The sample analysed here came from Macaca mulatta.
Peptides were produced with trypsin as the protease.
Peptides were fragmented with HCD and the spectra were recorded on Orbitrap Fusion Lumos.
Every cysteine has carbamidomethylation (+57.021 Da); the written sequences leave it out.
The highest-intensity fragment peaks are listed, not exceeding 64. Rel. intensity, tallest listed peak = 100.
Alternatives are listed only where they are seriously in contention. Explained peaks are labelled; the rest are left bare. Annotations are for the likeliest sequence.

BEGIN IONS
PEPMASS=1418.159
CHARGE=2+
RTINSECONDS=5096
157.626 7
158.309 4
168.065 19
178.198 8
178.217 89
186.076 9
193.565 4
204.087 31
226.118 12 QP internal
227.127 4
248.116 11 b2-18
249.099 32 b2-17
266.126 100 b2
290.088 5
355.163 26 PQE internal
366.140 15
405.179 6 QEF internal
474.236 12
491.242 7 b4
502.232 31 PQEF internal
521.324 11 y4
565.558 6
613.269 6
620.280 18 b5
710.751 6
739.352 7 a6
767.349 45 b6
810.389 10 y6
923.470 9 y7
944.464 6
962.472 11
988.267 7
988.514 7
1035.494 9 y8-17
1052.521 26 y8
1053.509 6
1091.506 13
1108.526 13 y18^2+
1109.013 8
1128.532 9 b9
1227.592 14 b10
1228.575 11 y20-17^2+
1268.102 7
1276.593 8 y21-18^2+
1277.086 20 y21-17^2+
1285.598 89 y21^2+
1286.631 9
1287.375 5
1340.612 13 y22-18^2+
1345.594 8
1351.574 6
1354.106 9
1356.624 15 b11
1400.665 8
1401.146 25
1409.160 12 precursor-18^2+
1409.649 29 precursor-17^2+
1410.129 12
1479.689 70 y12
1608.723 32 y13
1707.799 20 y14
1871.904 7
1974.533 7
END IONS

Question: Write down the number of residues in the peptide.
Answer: It contains 23 residues.

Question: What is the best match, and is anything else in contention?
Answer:
  HQPQEFPTYVEPTNDEICEAFRK	confident

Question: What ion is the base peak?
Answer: That's b2 at m/z 266.126, in other words the first 2 residues (HQ), charge 1+.

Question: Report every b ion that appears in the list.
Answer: b2, b4, b5, b6, b9, b10 and b11.